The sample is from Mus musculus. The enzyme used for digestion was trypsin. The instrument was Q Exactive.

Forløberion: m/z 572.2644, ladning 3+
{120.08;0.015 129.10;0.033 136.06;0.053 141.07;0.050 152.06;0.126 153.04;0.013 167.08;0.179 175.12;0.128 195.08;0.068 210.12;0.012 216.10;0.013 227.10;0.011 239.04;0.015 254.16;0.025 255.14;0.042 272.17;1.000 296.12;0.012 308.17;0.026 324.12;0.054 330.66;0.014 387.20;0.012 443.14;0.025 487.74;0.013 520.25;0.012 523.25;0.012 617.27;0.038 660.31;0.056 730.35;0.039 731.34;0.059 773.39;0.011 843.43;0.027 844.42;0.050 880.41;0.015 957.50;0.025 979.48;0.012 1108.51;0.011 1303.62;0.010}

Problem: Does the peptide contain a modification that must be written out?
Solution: Yes, modified as follows: phosphorylation on S2.

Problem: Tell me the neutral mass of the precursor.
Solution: 1713.771 Da, found by subtracting 1.00728 from the m/z and multiplying the difference by 3.

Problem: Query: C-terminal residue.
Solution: R = arginine.

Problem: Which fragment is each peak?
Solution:
272.17: y2+
175.12: y1+
731.34: y6+
660.31: b7-H3PO4+
844.42: y7+
141.07: b2-H3PO4+
255.14: y2-NH3+
308.17: GHL internal
254.16: y2-H2O+
957.50: y8+
239.04: b2+
330.66: b7-H3PO4++
216.10: SQ internal
387.20: y3+
520.25: PEVGH internal
523.25: b6-H3PO4+
227.10: PE internal
773.39: b8-H3PO4+

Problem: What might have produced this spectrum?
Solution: AS[+79.9663]PEVGHLLSQEDPR
Match confidence: 0.99

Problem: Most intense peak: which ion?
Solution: The m/z 272.17 peak is y2+, meaning the last 2 residues (PR), charge 1+.

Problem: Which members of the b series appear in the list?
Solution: b2.

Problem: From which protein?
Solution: Serine/threonine-protein kinase LMTK1 (Aatk, Q80YE4), residues 717 to 731.